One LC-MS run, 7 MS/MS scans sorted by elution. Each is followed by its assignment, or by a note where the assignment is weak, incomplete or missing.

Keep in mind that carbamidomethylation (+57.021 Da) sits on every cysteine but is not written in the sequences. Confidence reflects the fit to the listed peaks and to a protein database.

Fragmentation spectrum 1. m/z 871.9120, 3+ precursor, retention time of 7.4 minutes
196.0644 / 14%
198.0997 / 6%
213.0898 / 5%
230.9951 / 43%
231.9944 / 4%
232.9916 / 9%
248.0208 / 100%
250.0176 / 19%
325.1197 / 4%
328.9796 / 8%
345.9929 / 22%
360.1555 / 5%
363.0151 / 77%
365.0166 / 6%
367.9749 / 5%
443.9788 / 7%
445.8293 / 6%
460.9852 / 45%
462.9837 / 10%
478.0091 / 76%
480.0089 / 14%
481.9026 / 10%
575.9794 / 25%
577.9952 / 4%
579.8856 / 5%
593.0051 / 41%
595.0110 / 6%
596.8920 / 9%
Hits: not identified
Neutral mass: 2612.714 Da

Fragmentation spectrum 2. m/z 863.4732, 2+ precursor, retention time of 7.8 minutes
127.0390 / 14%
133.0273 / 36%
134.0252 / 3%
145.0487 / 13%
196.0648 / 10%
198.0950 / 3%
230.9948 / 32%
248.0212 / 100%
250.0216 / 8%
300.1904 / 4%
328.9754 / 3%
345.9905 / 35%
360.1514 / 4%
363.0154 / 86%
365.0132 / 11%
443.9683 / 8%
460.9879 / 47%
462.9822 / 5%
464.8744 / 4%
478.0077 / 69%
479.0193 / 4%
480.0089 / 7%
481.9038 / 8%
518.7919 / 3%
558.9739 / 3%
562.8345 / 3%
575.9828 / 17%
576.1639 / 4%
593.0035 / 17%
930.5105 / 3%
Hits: none found
Neutral mass: 1724.932 Da

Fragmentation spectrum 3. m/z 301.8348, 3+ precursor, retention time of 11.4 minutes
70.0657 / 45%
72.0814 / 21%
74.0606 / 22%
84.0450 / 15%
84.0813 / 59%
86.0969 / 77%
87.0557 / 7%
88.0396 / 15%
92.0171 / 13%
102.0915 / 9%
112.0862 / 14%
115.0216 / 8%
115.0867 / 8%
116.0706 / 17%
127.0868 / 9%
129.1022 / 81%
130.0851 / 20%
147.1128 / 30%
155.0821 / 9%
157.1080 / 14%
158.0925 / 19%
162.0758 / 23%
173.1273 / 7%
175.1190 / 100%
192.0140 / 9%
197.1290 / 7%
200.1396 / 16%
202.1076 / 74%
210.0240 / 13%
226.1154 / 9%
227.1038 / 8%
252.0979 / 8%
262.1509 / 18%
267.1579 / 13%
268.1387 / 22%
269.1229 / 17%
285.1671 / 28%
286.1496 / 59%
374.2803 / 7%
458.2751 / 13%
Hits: no confident match
Neutral mass: 902.483 Da

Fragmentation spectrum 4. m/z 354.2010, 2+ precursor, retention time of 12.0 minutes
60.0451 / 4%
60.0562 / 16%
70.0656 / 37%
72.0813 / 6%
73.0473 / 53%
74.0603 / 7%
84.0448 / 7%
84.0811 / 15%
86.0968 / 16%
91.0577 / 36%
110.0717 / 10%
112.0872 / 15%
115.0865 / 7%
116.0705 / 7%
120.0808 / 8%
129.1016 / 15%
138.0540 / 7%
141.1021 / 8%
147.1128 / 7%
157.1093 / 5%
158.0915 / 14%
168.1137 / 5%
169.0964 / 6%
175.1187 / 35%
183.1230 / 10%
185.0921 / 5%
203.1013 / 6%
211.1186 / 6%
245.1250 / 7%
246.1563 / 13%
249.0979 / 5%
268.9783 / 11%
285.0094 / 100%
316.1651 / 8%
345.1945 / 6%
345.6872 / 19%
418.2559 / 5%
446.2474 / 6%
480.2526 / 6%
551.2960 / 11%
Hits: no peptide assigned
Neutral mass: 706.387 Da

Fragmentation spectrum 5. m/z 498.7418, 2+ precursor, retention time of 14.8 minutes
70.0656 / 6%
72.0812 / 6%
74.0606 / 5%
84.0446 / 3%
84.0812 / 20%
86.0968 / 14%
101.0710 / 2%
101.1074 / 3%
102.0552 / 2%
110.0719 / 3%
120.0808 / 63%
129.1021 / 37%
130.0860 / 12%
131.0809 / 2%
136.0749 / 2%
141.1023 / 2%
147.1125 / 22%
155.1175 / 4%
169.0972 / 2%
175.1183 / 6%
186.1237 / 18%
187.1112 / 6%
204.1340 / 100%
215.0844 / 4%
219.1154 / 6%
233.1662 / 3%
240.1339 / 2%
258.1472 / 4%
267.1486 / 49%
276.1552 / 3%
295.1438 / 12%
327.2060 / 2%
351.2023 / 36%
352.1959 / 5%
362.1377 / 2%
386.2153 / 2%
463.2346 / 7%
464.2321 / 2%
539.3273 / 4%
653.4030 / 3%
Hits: not identified
Neutral mass: 995.469 Da

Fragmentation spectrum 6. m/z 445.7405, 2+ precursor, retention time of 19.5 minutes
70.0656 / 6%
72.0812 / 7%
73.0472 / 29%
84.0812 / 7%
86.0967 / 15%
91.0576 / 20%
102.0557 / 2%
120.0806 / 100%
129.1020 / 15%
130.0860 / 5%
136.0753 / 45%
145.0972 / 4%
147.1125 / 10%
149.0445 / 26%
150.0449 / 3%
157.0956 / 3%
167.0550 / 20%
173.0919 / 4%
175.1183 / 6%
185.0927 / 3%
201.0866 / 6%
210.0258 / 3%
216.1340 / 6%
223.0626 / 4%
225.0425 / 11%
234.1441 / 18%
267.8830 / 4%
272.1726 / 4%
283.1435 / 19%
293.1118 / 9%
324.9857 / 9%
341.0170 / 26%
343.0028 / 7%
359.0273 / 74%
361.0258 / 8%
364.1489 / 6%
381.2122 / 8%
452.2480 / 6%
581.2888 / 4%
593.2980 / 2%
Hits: unidentified
Neutral mass: 889.466 Da

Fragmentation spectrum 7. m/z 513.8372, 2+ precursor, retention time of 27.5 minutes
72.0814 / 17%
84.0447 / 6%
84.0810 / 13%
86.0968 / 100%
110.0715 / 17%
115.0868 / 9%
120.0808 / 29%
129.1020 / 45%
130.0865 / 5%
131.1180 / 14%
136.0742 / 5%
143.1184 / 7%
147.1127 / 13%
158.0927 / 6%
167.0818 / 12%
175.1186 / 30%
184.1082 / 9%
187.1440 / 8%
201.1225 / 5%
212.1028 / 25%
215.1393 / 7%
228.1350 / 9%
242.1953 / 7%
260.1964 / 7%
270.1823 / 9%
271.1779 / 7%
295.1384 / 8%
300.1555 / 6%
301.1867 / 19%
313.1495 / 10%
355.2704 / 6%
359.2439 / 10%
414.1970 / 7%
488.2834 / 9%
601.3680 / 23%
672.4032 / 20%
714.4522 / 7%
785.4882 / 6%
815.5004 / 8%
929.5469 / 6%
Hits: {"KLIGQLNLK": "likely"}
Neutral mass: 1025.660 Da
Peak annotations: Imm-Q-NH3 84.0447 | Imm-K-NH3 84.0810 | Imm-L/I 86.0968 | y1-H2O+ 129.1020 | y1-NH3+ 130.0865 | y1+ 147.1127 | y2+ 260.1964 | b3+ 355.2704 | y6+ 672.4032 | y7+ 785.4882

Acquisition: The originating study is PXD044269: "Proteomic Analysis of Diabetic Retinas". Organism(s): Mus musculus. Peptides were generated by digestion with trypsin. Acquisition: HCD on LTQ Orbitrap Velos.